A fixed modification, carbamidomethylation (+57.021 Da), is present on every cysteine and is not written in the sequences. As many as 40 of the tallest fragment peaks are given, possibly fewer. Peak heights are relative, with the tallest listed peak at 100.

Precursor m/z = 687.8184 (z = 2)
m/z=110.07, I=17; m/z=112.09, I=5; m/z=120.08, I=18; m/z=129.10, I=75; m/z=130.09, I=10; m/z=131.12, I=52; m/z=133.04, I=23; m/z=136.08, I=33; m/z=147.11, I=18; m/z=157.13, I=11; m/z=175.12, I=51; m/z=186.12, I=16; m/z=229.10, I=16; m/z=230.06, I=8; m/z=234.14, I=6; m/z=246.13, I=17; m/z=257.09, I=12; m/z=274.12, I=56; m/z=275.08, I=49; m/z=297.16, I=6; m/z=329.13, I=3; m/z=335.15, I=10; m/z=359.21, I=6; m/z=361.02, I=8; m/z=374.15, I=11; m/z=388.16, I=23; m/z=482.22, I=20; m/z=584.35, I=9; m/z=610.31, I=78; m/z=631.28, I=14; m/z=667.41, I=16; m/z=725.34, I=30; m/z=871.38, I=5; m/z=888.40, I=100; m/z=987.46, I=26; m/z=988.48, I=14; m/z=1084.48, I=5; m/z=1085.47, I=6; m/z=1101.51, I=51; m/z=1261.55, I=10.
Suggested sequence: ICNVYDKFCR 99%
Mods: only the fixed ones
Calculated mass: 1373.6220 Da
Share of listed intensity explained: 67%
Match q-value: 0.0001
Peak annotations:
* 888.40 = y6
* 610.31 = y4
* 274.12 = b2
* 175.12 = y1
* 1101.51 = y8
* 275.08 = int. CN
* 136.08 = Imm-Y
* 725.34 = y5
* 987.46 = y7
* 388.16 = b3
* 133.04 = Imm-C(cam)
* 482.22 = y3
* 120.08 = Imm-F
* 246.13 = a2
* 631.28 = y9++
* 374.15 = int. CNV
* 335.15 = y2
* 1261.55 = y9
* 871.38 = y6-NH3
* 112.09 = Imm-R-NH3
* 1084.48 = y8-NH3

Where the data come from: The sample material stems from Arabidopsis thaliana. The study sought candidate interactors of post-Golgi Rab GTPases in Arabidopsis roots. GFP-tagged RAB-A5c, RAB-A2a and RAB-G3f were pulled down with anti-GFP beads from crosslinked microsomes, with untagged wild-type Col-0 plants as control, about three replicates per line. Interactor lists were ranked by comparing the proteomes. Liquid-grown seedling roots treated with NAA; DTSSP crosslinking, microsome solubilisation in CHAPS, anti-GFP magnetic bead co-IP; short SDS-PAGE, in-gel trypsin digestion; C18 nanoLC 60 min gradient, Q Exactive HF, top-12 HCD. Conditions of this sample: strain: Col-0; material: roots; treatment: naphthyl acetic acid; dose: 5 µM; time: 3 days after treatment (17 days growth); medium: 0.3x Murashige and Skoog, 1% sucrose, liquid; extract: anti-GFP co-immunoprecipitation of crosslinked microsomes. Protein cleavage by trypsin.